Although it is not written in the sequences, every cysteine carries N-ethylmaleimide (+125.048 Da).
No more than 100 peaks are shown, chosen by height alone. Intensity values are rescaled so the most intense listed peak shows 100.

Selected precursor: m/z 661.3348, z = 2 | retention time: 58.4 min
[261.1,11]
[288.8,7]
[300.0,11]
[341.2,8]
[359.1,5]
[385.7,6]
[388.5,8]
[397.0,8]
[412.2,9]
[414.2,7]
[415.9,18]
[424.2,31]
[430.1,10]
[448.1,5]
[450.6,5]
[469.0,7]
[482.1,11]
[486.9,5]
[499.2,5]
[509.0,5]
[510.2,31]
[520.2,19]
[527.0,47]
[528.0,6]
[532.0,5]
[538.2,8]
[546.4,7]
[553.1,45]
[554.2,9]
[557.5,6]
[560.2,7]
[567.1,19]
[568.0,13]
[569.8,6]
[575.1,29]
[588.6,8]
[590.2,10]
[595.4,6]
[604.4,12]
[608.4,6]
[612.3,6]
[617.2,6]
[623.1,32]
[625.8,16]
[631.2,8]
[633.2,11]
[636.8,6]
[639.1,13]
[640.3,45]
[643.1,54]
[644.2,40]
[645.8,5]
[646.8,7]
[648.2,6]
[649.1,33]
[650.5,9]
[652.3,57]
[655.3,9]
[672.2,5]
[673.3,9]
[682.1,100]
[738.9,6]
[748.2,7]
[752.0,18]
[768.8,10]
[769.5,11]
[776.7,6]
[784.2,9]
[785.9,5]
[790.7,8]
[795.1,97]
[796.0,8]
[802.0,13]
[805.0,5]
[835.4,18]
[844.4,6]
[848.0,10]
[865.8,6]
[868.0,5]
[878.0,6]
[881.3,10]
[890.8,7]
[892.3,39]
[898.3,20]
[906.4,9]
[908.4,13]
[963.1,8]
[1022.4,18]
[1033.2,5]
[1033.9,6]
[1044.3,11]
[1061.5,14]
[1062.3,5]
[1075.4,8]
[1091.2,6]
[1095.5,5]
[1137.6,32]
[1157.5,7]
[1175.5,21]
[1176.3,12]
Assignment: ALDNLIEEYNK [near certain]
Monoisotopic mass: 1320.6561 Da
Mass error: -0.8 ppm
Matched intensity: 45%
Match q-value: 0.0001
Neutral mass: 1320.655 Da
Residues whose order the peaks leave open: none
Ions assigned: 261.1 (y2), 424.2 (y3), 553.1 (y4), 682.1 (y5), 795.1 (y6), 908.4 (y7), 1022.4 (y8), 1137.6 (y9), 625.8 (y10 2+), 300.0 (b3), 414.2 (b4), 527.0 (b5), 640.3 (b6), 898.3 (b8), 1061.5 (b9), 1175.5 (b10), 397.0 (b4-NH3), 881.3 (b8-NH3), 1044.3 (b9-NH3), 1157.5 (b10-H2O), 652.3 (parent-H2O 2+), 528.0 (b5 13C), 554.2 (y4 13C), 796.0 (y6 13C), 1176.3 (b10 13C)

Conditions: The proteins were cleaved with trypsin. Run on Orbitrap Fusion Lumos, fragmented with CID. Fragment tolerance: 0.5 m/z.